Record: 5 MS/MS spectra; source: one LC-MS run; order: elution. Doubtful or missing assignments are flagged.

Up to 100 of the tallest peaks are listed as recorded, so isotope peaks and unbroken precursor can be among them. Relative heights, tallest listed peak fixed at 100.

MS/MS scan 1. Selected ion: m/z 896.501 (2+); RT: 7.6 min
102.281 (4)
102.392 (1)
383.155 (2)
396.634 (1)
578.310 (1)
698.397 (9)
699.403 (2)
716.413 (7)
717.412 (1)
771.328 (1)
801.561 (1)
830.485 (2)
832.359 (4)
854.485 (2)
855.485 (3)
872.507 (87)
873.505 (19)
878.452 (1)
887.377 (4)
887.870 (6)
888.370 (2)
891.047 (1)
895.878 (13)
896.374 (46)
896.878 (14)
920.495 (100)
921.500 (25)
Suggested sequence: no reliable match

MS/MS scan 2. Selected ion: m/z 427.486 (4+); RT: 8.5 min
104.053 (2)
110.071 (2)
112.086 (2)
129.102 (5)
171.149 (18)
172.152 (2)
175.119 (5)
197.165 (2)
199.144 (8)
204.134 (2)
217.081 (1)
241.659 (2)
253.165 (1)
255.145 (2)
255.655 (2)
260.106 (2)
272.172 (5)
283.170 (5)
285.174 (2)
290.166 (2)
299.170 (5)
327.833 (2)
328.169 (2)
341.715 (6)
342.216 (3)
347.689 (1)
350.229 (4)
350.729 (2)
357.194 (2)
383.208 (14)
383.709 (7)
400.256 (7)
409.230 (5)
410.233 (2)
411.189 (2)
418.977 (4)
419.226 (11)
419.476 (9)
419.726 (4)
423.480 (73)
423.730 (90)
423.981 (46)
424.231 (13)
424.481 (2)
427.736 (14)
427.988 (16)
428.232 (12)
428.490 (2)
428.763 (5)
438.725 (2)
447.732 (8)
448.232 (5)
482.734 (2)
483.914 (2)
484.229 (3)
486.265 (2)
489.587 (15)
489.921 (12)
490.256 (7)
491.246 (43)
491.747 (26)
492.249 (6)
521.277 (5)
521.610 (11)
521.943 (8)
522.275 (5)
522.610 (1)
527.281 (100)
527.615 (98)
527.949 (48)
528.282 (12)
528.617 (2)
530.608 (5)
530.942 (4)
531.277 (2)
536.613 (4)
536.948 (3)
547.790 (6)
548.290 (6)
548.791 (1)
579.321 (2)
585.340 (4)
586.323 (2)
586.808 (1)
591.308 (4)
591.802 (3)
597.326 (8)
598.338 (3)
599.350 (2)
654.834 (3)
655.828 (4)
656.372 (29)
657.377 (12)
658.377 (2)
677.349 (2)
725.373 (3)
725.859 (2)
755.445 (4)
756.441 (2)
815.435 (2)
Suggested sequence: no confident match

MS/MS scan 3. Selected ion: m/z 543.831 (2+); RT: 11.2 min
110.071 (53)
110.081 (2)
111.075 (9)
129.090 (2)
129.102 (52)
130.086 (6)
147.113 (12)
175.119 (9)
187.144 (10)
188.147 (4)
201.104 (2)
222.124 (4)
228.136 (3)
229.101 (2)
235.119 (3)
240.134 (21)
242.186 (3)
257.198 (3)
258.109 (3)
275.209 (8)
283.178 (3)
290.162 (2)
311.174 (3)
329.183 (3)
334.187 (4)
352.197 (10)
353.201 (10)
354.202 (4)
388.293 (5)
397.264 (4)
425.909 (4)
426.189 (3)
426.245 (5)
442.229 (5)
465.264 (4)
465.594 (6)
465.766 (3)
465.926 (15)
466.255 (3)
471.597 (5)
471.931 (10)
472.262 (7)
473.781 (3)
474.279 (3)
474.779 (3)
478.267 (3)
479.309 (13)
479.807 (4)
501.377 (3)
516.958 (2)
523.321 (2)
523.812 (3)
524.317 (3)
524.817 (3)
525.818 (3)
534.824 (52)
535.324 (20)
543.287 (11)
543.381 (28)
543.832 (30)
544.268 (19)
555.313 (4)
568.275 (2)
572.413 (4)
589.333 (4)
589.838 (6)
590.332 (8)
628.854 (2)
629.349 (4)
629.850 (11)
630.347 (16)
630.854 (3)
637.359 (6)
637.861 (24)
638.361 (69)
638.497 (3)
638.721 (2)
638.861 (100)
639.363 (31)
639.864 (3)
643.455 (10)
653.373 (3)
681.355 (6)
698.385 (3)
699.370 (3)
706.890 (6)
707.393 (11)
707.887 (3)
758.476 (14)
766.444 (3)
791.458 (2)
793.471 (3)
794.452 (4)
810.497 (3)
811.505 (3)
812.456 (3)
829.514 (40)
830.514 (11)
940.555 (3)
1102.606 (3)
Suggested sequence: unassigned

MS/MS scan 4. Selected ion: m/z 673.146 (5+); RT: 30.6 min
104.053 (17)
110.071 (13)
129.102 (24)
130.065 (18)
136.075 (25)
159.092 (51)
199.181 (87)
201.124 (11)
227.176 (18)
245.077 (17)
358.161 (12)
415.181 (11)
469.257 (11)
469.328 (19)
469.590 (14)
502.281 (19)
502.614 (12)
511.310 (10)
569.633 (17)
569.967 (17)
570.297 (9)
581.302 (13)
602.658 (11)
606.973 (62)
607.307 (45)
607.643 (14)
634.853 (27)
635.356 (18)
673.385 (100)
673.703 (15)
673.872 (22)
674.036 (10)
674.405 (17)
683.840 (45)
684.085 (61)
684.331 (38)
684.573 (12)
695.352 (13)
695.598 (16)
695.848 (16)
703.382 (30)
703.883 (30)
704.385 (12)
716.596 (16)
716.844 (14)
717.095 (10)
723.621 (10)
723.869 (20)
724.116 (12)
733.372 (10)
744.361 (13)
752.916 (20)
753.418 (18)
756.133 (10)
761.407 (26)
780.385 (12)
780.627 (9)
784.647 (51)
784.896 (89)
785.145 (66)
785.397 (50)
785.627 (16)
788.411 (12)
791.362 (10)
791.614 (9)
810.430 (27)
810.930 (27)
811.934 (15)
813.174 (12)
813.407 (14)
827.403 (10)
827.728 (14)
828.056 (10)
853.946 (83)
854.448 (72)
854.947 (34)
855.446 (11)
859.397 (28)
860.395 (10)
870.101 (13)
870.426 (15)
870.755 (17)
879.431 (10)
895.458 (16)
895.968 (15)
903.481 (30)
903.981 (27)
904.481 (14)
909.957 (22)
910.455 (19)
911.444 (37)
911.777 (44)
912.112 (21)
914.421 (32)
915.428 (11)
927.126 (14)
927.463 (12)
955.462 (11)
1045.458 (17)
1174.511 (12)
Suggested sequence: no peptide assigned

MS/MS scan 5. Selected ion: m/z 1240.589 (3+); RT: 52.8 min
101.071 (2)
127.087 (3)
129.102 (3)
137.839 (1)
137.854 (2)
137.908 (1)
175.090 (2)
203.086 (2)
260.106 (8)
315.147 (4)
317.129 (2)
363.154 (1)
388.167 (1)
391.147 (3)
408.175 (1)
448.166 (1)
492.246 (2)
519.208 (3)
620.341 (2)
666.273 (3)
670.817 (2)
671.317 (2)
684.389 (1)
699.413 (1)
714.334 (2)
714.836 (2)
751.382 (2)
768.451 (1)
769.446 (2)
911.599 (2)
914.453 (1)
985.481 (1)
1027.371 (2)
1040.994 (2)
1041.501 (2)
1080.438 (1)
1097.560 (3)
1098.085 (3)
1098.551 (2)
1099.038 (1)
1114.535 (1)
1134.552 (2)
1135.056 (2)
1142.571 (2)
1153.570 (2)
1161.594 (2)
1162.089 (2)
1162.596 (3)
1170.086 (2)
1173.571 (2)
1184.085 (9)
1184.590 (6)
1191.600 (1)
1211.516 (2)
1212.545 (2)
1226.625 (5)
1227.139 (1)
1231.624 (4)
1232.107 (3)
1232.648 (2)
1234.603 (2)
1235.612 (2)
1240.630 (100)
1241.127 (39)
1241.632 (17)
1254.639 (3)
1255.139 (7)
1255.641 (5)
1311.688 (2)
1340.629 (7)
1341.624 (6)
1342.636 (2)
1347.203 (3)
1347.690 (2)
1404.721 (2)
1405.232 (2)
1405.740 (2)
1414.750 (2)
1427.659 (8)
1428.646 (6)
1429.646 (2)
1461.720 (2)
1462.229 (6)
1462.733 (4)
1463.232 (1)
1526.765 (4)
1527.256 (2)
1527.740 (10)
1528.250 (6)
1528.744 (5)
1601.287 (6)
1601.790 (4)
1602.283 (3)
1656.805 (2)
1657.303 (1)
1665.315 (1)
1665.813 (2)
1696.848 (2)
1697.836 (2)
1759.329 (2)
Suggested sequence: no reliable match

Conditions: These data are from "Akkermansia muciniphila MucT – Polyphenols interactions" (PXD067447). Species sampled: Akkermansia muciniphila ATCC BAA-835. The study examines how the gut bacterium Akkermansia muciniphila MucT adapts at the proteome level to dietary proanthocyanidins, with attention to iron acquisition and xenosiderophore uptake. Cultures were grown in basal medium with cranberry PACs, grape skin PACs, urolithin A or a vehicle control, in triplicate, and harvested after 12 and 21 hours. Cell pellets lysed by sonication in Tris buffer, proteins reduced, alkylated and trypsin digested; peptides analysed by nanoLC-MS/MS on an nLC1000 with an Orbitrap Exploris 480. The sample: strain: MucT (ATCC BAA-835); material: cells; medium: basal medium; treatment: vehicle control; time: 12 h. The protease here was trypsin. The fragmentation method was HCD, and the measurements were made on Orbitrap Exploris 480.